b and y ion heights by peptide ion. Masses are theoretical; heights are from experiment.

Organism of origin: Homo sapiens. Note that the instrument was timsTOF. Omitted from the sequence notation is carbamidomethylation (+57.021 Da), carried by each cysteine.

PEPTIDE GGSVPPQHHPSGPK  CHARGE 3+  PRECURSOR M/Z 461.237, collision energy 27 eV
- 444.228/7188 <y8²⁺>
- 485.272/7749 <y5>
- 492.754/7749 <y9²⁺>
- 541.262/7437 <b11²⁺>
- 541.281/10000 <y10²⁺>
- 623.315/2937 <b7>
- 759.390/6436 <y7>
- 760.374/3687 <b8>
- 984.501/5000 <y9>

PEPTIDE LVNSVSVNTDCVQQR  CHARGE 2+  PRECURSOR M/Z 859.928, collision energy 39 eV
- 213.160/7197 <b2>
- 327.203/6816 <b3>
- 414.235/6514 <b4>
- 431.236/4546 <y3>
- 513.303/2878 <b5>
- 600.335/4849 <b6>
- 690.335/3789 <y5>
- 699.404/6289 <b7>
- 805.362/5835 <y6>
- 813.446/10000 <b8>
- 906.410/7651 <y7>
- 1020.453/4092 <y8>
- 1119.521/5078 <y9>
- 1189.552/2803 <b11>
- 1206.553/5757 <y10>
- 1288.620/4546 <b12>
- 1305.622/4092 <y11>
- 1416.679/6816 <b13>
- 1506.697/2651 <y13>
- 1544.737/3635 <b14>

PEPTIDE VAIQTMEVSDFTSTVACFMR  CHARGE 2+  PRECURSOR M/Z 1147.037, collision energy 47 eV
- 412.255/9565 <b4>
- 453.228/10000 <y3>
- 513.303/9131 <b5>
- 613.258/5869 <y4>
- 644.344/5000 <b6>
- 684.296/6089 <y5>
- 773.386/7065 <b7>
- 872.455/8477 <b8>
- 959.487/5327 <b9>
- 971.444/5000 <y8>
- 1072.491/3586 <y9>
- 1219.560/4565 <y10>
- 1221.582/5327 <b11>
- 1421.619/4131 <y12>

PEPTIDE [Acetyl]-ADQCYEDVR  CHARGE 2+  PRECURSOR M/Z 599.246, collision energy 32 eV
- 274.187/2394 <y2>
- 357.140/1075 <b3>
- 389.214/3408 <y3>
- 517.171/1521 <b4>
- 518.257/4036 <y4>
- 680.234/933 <b5>
- 681.320/5234 <y5>
- 841.351/10000 <y6>
- 924.304/1217 <b7>
- 969.409/1561 <y7>
- 1084.436/1825 <y8>

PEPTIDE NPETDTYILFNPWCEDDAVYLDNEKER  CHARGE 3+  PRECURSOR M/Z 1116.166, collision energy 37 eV
- 212.103/3049 <b2>
- 341.146/7134 <b3>
- 442.193/3901 <b4>
- 533.762/7134 <y8²⁺>
- 557.220/4878 <b5>
- 583.296/4939 <y9²⁺>
- 618.815/6343 <y10²⁺>
- 658.268/9819 <b6>
- 675.342/5977 <y5>
- 676.328/3660 <y11²⁺>
- 790.369/7622 <y6>
- 821.331/5977 <b7>
- 878.378/6768 <y14²⁺>
- 903.453/3171 <y7>
- 934.415/3660 <b8>
- 971.418/3049 <y15²⁺>
- 1019.944/10000 <y16²⁺>
- 1047.499/4695 <b9>
- 1066.516/5854 <y8>
- 1076.966/4207 <y17²⁺>
- 1150.500/3538 <y18²⁺>
- 1194.568/2622 <b10>
- 1207.042/7441 <y19²⁺>
- 1263.584/4207 <y20²⁺>
- 1308.611/4512 <b11>
- 1345.116/5425 <y21²⁺>
- 1351.649/2866 <y11>
- 1395.639/4023 <y22²⁺>
- 1453.153/2622 <y23²⁺>
- 1503.677/2927 <y24²⁺>
- 1568.198/3354 <y25²⁺>

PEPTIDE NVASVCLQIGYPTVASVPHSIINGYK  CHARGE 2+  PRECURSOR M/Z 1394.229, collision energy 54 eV
- 631.287/7935 <b6>
- 872.429/4021 <b8>
- 985.514/8804 <b9>
- 1028.552/6411 <y9>
- 1042.535/10000 <b10>
- 1214.653/3804 <y11>
- 1403.699/7607 <b13>

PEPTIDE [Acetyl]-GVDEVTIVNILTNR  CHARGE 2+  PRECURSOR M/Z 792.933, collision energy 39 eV
- 289.162/1313 <y2>
- 314.135/4795 <b3>
- 390.210/5151 <y3>
- 443.177/5684 <b4>
- 503.294/1604 <y4>
- 542.246/3345 <b5>
- 616.378/2269 <y5>
- 643.293/1860 <b6>
- 730.421/5664 <y6>
- 756.377/717 <b7>
- 829.489/10000 <y7>
- 855.446/1672 <b8>
- 942.573/1433 <y8>
- 969.489/529 <b9>
- 1043.621/6401 <y9>
- 1082.573/1519 <b10>
- 1142.689/1313 <y10>
- 1271.732/631 <y11>
- 1386.759/1758 <y12>

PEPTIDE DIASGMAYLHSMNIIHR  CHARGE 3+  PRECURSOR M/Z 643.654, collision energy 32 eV
- 229.118/5933 <b2>
- 300.155/3030 <b3>
- 504.264/3074 <y8²⁺>
- 642.338/4978 <y10²⁺>
- 677.856/3809 <y11²⁺>
- 771.887/10000 <y13²⁺>
- 783.429/2986 <y6>
- 815.403/4070 <y14²⁺>
- 850.922/5283 <y15²⁺>
- 870.461/1862 <y7>
- 1007.520/3940 <y8>
- 1354.705/1862 <y11>

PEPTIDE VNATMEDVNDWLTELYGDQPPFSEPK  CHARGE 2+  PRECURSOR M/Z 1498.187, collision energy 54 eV
- 607.309/8696 <y5>
- 801.414/10000 <y7>
- 860.382/8984 <b8>
- 1264.584/8550 <y11>
- 1275.531/3914 <b11>
- 1506.711/7534 <y13>

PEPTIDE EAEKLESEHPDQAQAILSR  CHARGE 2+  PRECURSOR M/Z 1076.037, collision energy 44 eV
- 700.351/10000 <b6>
- 886.510/4238 <y8>
- 1053.485/5220 <b9>
- 1098.590/5654 <y10>
- 1580.766/5869 <y14>
- 1592.719/4565 <b14>

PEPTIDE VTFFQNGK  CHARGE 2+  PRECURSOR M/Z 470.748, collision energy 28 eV
- 318.177/4421 <y3>
- 348.192/2620 <b3>
- 446.236/4250 <y4>
- 593.304/5610 <y5>
- 740.373/10000 <y6>
- 841.420/7925 <y7>

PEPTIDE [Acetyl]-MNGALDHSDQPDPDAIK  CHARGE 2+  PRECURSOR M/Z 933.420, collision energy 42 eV
- 331.234/9248 <y3>
- 345.123/4834 <b3>
- 416.160/10000 <b4>
- 529.244/5498 <b5>
- 543.314/4333 <y5>
- 755.393/6748 <y7>
- 781.330/5581 <b7>
- 868.362/9585 <b8>
- 883.452/4583 <y8>
- 983.389/2749 <b9>
- 998.479/4917 <y9>
- 1085.511/5415 <y10>
- 1111.447/6001 <b10>
- 1208.500/5249 <b11>
- 1222.570/6416 <y11>
- 1323.527/3999 <b12>
- 1337.597/4500 <y12>
- 1535.607/2834 <b14>
- 1606.644/4250 <b15>

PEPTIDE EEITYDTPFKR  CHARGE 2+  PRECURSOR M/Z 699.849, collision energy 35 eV
- 259.092/4114 <b2>
- 372.177/5947 <b3>
- 473.224/6138 <b4>
- 547.335/10000 <y4>
- 648.383/3037 <y5>
- 751.314/2786 <b6>
- 763.410/7783 <y6>
- 926.473/8481 <y7>
- 1027.521/8545 <y8>
- 1140.605/2974 <y9>